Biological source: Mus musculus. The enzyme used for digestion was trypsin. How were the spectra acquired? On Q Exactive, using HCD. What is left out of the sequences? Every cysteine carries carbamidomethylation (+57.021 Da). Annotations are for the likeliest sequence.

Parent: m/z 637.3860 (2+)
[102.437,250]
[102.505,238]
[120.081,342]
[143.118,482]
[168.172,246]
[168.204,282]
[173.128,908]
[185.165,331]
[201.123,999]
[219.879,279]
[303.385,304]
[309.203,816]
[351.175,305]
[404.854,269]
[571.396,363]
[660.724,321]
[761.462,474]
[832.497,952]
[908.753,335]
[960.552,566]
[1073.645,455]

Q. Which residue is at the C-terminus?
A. R (arginine).

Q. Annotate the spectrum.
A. 571.396: y(5), 761.462: y(6), 832.497: y(7), 960.552: y(8), 1073.645: y(9), 201.123: b(2), 173.128: a(2)

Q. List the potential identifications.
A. SLLQAW[+3.9949]GLILR - very likely

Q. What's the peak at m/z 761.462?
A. The ion y(6) accounts for m/z 761.462: the last 6 residues (WGLILR), charge 1+.